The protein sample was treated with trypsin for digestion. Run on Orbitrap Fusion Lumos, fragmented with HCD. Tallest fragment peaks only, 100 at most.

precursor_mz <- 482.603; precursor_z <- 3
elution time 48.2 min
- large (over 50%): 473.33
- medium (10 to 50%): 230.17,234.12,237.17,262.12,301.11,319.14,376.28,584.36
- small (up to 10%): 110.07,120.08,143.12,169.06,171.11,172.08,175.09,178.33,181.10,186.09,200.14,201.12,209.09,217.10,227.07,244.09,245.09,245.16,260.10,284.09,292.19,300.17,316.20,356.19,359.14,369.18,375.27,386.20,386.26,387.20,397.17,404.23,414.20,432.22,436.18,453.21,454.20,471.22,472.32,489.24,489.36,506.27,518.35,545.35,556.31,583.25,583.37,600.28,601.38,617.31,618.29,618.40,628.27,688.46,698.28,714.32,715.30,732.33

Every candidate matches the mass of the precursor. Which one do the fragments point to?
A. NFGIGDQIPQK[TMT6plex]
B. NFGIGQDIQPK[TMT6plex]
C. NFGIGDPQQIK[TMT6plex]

The answer is B, NFGIGQDIQPK[TMT6plex].

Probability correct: 0.99
Peak assignments: 473.33 is y2+, 376.28 is y1+, 319.14 is b3+, 262.12 is b2+, 584.36 is y3-NH3+, 234.12 is a2+, 237.17 is y2++, 230.17 is intact tag, 301.11 is int. GQD, 120.08 is Imm-F, 732.33 is b7+, 414.20 is int. IGQD, 601.38 is y3+, 245.09 is b2-NH3+, 432.22 is b4+, 583.37 is y3-H2O+, 186.09 is int. GQ, 143.12 is int. GI-CO, 404.23 is a4+, 715.30 is b7-NH3+, 600.28 is b6-NH3+, 244.09 is int. QD, 714.32 is b7-H2O+, 489.24 is b5+, 171.11 is int. GI, 617.31 is b6+, 356.19 is int. GIGQ